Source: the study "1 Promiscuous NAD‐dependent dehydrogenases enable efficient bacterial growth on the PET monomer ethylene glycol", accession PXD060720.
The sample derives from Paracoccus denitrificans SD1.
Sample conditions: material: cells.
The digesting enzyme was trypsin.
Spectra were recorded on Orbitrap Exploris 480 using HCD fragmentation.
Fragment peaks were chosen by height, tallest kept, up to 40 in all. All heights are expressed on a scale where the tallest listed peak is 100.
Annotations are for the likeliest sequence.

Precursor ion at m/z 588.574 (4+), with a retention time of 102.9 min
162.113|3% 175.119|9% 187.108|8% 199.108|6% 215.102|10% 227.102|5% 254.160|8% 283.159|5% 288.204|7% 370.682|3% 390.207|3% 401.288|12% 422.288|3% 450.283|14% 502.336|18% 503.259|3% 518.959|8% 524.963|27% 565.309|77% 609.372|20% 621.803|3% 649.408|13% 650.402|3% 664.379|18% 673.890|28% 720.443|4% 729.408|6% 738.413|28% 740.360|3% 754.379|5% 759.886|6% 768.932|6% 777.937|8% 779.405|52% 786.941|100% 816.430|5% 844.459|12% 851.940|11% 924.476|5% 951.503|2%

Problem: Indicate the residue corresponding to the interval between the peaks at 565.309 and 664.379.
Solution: The difference is 99.070, which corresponds to valine (V), residue mass 99.068.

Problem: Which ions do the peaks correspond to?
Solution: 175.119 -> y1 | 187.108 -> internal VD-CO | 199.108 -> internal PE-CO | 215.102 -> internal VD | 227.102 -> internal PE | 254.160 -> b2 | 283.159 -> b5 2+ | 288.204 -> y2 | 390.207 -> b7 2+ | 401.288 -> y3 | 422.288 -> a4 | 450.283 -> b4 | 502.336 -> y4 | 503.259 -> b9 2+ | 524.963 -> y13 3+ | 565.309 -> b5 | 609.372 -> y10 2+ | 649.408 -> y5 | 664.379 -> b6 | 673.890 -> y11 2+ | 720.443 -> y6 | 729.408 -> y12-H2O 2+ | 738.413 -> y12 2+ | 740.360 -> internal PEEIRD | 759.886 -> b13 2+ | 777.937 -> y13-H2O 2+ | 779.405 -> b7 | 786.941 -> y13 2+ | 816.430 -> b14 2+ | 844.459 -> y14 2+ | 851.940 -> b15 2+ | 951.503 -> y16 2+

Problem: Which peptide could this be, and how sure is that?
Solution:
1. RPPVDVDPEEIRDLAFTIIR	high

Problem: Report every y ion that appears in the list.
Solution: y1, y2, y3, y4, y5, y6, y10, y11, y12, y13, y14 and y16.